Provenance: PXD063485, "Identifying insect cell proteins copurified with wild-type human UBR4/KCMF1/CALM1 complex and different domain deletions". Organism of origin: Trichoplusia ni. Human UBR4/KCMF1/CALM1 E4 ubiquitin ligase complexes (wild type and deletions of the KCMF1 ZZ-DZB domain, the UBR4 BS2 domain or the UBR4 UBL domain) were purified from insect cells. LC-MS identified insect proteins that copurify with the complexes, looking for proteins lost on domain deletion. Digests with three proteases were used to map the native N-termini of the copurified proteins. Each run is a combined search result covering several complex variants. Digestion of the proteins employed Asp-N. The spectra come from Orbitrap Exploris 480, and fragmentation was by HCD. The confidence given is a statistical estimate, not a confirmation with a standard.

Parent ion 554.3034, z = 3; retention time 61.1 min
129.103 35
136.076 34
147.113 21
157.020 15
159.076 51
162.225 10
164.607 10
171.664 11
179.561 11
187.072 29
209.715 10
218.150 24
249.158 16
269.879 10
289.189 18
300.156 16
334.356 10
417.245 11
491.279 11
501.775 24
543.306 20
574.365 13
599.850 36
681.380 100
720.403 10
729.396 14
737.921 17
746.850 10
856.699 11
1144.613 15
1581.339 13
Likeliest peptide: DAIYISRISPQGAAAK [very strong]
Modified residues: none
Theoretical neutral mass: 1659.8944 Da
Cleavages seen: 9 of 15
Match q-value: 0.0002
From protein: Protein lap4 isoform X1 (LOC113496801, A0A7E5VUW9)
Protein positions: 926-941
Species: Trichoplusia ni
Observed mass: 1659.888 Da
Residues whose order the peaks leave open: D1-A2, S6-I8, S9-Q11, G12-A13
Annotated peaks:
- 681.380: y13 2+
- 159.076: a2
- 599.850: y12 2+
- 129.103: y1-H2O
- 136.076: Imm-Y
- 187.072: b2
- 218.150: y2
- 147.113: y1
- 543.306: y11 2+
- 289.189: y3
- 737.921: y14 2+
- 300.156: b3
- 729.396: y8
- 417.245: y5
- 491.279: y10-NH3 2+